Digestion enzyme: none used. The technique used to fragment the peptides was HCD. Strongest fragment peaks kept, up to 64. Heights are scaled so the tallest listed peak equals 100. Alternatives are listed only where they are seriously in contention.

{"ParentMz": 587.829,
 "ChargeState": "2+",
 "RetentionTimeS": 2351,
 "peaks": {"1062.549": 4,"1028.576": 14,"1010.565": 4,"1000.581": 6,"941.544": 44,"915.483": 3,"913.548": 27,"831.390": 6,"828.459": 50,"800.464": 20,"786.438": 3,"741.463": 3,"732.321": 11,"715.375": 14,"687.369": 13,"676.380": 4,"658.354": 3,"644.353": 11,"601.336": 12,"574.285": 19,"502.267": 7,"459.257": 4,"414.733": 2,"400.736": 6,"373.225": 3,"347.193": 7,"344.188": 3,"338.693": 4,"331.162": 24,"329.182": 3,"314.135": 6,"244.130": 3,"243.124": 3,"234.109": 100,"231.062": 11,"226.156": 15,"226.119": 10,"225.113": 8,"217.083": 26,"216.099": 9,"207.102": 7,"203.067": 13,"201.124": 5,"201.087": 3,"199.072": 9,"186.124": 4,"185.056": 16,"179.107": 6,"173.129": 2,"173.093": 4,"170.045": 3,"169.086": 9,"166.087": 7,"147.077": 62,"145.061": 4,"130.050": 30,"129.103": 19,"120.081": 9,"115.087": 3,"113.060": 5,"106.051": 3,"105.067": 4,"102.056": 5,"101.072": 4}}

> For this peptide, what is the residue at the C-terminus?
Glutamine, symbol Q.

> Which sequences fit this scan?
* AESRTLGIISQ - 0.99

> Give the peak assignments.
147.08 -> y1 | 234.11 -> y2 | 347.19 -> y3 | 201.09 -> b2 | 658.35 -> b6 | 715.38 -> b7 | 828.46 -> b8 | 414.73 -> b8(2+) | 941.54 -> b9 | 1028.58 -> b10 | 130.05 -> y1-NH3 | 216.10 -> y2-H2O | 217.08 -> y2-NH3 | 329.18 -> y3-H2O | 1010.57 -> b10-H2O | 173.09 -> a2 | 800.46 -> a8 | 913.55 -> a9 | 1000.58 -> a10 | 173.13 -> internal-IS-CO | 201.12 -> internal-IS | 101.07 -> Q immonium | 102.06 -> E immonium

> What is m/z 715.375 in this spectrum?
m/z: 715.375 | Ion: b7 | Description: the first 7 residues (AESRTLG), charge 1+

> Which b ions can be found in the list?
b2, b6, b7, b8, b9 and b10.

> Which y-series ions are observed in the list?
y1, y2 and y3.